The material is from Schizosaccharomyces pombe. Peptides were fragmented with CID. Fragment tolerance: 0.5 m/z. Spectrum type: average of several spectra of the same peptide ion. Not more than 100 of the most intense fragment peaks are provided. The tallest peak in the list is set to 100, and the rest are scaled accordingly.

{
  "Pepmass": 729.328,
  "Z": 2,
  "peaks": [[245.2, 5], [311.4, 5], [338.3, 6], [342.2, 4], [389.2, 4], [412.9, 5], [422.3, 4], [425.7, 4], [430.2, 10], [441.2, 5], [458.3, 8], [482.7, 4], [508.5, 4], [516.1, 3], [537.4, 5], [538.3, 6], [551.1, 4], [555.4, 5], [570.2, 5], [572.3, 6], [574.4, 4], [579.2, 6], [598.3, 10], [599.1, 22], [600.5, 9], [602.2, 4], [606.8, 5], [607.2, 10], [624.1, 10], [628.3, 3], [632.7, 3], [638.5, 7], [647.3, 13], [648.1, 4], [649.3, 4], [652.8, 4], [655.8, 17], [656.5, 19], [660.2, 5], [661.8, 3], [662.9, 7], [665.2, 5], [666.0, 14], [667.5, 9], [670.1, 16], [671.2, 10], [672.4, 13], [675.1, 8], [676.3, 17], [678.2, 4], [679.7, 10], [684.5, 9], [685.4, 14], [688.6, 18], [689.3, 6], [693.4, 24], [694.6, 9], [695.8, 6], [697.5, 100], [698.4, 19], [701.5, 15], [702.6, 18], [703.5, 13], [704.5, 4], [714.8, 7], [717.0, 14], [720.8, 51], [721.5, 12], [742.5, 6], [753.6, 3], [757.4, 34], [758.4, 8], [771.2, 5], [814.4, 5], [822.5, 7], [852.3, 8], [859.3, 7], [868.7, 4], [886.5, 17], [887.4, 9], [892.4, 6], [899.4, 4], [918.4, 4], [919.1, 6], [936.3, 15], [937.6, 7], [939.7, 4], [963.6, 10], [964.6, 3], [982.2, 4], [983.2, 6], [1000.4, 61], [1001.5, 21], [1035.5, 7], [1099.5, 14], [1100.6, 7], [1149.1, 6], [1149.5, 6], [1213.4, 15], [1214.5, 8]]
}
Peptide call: FPNVNESANM(+15.99)YR, probability 99%
Modified residues: oxidation on M10; Molecular formula: C62H92N18O21S; Calculated monoisotopic mass: 1456.6405 Da; Matched intensity: 36%
Fragment matches: y2 338.3 | y4 599.1 | y5 670.1 | y6 757.4 | y7 886.5 | y8 1000.4 | y9 1099.5 | y10 1213.4 | y10(2+) 607.2 | y11(2+) 655.8 | b2 245.2 | b4 458.3 | b5 572.3 | b6 701.5 | b8 859.3 | b3-17 342.2 | b4-17 441.2 | b5-17 555.4 | a4 430.2 | p-18(2+) 720.8 | y6 isotope 758.4 | y7 isotope 887.4 | y8 isotope 1001.5 | y9 isotope 1100.6 | y10 isotope 1214.5